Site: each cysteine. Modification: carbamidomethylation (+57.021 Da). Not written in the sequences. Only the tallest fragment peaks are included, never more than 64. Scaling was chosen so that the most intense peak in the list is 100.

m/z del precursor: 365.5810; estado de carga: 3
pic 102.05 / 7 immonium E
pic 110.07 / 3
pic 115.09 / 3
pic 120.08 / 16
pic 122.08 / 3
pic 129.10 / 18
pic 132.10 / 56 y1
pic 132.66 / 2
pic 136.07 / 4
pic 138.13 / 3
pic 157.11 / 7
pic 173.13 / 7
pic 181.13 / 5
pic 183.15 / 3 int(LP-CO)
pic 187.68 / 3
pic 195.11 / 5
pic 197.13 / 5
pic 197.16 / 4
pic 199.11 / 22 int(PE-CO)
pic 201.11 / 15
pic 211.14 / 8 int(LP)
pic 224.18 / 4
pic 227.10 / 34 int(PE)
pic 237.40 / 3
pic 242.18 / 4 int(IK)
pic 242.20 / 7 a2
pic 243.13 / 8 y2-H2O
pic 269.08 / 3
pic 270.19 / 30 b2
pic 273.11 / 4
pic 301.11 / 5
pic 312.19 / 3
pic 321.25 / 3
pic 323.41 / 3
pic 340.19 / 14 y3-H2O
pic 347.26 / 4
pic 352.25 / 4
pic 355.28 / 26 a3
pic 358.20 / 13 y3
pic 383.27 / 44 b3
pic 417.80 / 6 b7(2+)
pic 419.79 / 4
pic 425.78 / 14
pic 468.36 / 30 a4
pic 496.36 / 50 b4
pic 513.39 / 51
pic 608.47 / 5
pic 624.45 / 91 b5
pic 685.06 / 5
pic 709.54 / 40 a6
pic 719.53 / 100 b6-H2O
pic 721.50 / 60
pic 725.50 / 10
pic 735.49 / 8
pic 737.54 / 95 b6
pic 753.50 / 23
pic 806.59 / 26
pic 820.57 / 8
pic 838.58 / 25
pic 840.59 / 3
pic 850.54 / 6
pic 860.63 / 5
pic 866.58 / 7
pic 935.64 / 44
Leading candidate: RLLIKLPEL (99%)
Molecular formula: C52H95N13O12
Theoretical neutral mass: 1093.7223 Da
Share of listed intensity explained: 61%
Bonds covered: 7 of 8
Precursor neutral mass: 1093.721 Da
Stretches of unproven order: R1-L2

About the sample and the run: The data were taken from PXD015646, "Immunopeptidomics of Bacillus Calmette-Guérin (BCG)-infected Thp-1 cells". Sample conditions: organism: Homo sapiens infected with Mycobacterium bovis BCG; strain: THP-1; material: macrophage-like cells (PMA-differentiated); treatment: infection with BCG-GFP; extract: HLA class I-bound peptides (W6/32 immunoprecipitation); fraction: pooled even HPLC fractions. The peptides were not produced by a protease digestion step. Instrument: Orbitrap Fusion Lumos.